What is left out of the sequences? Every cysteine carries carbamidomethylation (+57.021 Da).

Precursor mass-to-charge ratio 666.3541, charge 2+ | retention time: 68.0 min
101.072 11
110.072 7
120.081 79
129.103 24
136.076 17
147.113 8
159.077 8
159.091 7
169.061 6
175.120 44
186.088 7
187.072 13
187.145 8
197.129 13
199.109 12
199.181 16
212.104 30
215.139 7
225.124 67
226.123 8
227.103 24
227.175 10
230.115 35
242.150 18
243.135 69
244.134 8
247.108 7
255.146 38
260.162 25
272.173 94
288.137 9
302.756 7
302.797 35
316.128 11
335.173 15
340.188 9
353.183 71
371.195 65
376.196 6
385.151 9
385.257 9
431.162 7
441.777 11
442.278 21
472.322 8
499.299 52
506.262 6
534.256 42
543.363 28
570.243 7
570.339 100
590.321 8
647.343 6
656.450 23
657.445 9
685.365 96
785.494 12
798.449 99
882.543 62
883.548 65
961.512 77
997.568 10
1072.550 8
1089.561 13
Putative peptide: (+27.99)-ITQYLDAGGIPR
Conf.: probable
Explained intensity: 64%
Cleavages seen: 10 of 11
Peaks accounted for:
101.072 11 immonium Q
110.072 7 ?
120.081 79 ?
129.103 24 ?
136.076 17 immonium Y
147.113 8 ?
159.077 8 int DA-CO
159.091 7 ?
169.061 6 ?
175.120 44 y1
186.088 7 int AGG
187.072 13 int DA
187.145 8 ?
197.129 13 ?
199.109 12 ?
199.181 16 ?
212.104 30 int TQ-H2O
215.139 7 a2
225.124 67 b2-H2O
226.123 8 ?
227.103 24 ?
227.175 10 ?
230.115 35 int TQ
242.150 18 ?
243.135 69 b2
244.134 8 ?
247.108 7 ?
255.146 38 y2-NH3
260.162 25 ?
272.173 94 y2
288.137 9 ?
302.756 7 ?
302.797 35 ?
316.128 11 ?
335.173 15 ?
340.188 9 ?
353.183 71 b3-H2O
371.195 65 b3
376.196 6 ?
385.151 9 ?
385.257 9 y3
431.162 7 ?
441.777 11 ?
442.278 21 y4
472.322 8 ?
499.299 52 y5
506.262 6 a4
534.256 42 b4
543.363 28 ?
570.243 7 ?
570.339 100 y6
590.321 8 ?
647.343 6 b5
656.450 23 ?
657.445 9 ?
685.365 96 y7
785.494 12 ?
798.449 99 y8
882.543 62 ?
883.548 65 ?
961.512 77 y9
997.568 10 ?
1072.550 8 y10-NH3
1089.561 13 y10

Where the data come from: Species listed for the study: Mus musculus and Rattus norvegicus. The proteins were cleaved with trypsin. Method used for fragmentation: HCD.